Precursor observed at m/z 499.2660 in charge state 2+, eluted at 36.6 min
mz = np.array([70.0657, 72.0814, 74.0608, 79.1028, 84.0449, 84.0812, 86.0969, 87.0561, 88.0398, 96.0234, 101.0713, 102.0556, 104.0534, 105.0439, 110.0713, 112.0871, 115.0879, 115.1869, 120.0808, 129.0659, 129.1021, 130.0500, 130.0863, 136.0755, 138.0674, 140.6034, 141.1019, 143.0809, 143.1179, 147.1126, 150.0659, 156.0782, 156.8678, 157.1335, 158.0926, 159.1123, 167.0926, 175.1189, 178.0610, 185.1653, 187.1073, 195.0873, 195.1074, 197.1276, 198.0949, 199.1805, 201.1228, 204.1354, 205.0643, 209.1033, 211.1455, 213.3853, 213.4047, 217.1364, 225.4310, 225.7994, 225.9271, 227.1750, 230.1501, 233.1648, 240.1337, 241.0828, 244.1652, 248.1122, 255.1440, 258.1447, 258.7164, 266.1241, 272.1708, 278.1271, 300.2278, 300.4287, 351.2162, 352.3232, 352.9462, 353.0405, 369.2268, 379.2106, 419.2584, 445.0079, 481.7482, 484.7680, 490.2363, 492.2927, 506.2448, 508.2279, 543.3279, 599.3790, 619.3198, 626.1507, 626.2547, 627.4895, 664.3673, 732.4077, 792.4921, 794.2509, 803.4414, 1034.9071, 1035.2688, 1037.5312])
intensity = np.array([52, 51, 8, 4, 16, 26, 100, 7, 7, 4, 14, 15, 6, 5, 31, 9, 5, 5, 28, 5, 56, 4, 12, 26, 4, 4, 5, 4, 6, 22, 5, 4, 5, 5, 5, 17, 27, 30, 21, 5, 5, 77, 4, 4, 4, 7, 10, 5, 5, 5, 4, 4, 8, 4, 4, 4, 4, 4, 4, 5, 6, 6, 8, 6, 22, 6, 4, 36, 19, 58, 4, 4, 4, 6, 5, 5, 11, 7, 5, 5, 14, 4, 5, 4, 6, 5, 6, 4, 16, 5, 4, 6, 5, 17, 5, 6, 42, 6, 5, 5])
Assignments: 86.0969 [imm. L/I], 88.0398 [imm. D], 110.0713 [imm. H], 112.0871 [imm. R-NH3], 158.0926 [y1-NH3], 167.0926 [a2], 175.1189 [y1], 195.0873 [b2], 248.1122 [b3-H2O], 266.1241 [b3], 278.1271 [y2], 351.2162 [a4], 379.2106 [b4], 492.2927 [b5], 506.2448 [y4], 619.3198 [y5], 732.4077 [y6], 803.4414 [y7]
Top candidate: GHALLIDCR (0.99)
Mods: none | Molecular formula: C42H72N14O12S | Precursor error: -0.0 ppm | Bond coverage: 6 of 8 | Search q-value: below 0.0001 | Protein match: Galactokinase (GALK1, P51570) | Precursor neutral mass: 996.517 Da

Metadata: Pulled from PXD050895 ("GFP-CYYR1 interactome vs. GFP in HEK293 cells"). The sample was obtained from Homo sapiens. Sample details: strain: HEK293; material: cell lysate; extract: GFP-Trap affinity pull-down. The protease here was trypsin. Instrument: Q Exactive HF-X (fragmentation by HCD).